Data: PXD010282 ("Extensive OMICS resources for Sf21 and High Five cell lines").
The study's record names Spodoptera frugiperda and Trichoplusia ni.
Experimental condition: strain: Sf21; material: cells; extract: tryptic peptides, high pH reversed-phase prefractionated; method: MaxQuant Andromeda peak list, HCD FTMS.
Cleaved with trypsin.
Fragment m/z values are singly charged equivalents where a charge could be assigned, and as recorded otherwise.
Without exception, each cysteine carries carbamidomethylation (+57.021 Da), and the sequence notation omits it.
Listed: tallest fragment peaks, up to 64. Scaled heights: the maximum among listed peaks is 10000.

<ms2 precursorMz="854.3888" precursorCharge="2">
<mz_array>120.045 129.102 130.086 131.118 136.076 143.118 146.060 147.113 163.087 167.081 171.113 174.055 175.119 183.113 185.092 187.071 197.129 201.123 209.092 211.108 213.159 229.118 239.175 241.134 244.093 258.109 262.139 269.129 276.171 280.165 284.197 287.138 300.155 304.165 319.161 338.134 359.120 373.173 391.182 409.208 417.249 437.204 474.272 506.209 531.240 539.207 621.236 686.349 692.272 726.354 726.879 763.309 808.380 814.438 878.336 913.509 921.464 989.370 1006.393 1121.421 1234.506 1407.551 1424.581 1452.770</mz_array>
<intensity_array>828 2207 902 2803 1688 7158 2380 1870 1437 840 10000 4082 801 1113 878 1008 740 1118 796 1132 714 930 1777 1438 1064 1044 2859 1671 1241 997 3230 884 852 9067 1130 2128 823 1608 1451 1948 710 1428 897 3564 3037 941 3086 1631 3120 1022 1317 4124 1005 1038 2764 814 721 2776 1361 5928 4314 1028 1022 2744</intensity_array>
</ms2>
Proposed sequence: AVLW[+3.9949]LDQDAADDEDK
P(correct): 90%
Modified residues: oxidation to kynurenine on W4 | Chemical formula: C72H110N18O30 | Theoretical neutral mass: 1706.7635 Da | Precursor error: -0.3 ppm | Matched intensity: 63% | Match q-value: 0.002 | Protein: Replication protein A 32 kDa subunit (LOC118269374, A0A2H1WZS3) | Position in protein: 93-107 | Species: Spodoptera frugiperda | Measured neutral mass: 1706.763 Da | Order not fixed by the main ion series: A1-V2
Peak labels:
y1-H2O: 129.102
y1-NH3: 130.086
a2: 143.118
y1: 147.113
b2: 171.113
int. DA: 187.071
int. LD-CO: 201.123
int. VL: 213.159
int. LD: 229.118
int. DQ: 244.093
int. DAA: 258.109
y2: 262.139
int. LW[+3.9949]-CO: 276.171
b3: 284.197
int. LW[+3.9949]: 304.165
int. DQD: 359.120
y3-H2O: 373.173
y3: 391.182
int. LW[+3.9949]L: 417.249
b4: 474.272
y4: 506.209
y5: 621.236
y6: 692.272
y7: 763.309
y8: 878.336
y9-NH3: 989.370
y9: 1006.393
y10: 1121.421
y11: 1234.506
y12-NH3: 1407.551
y12: 1424.581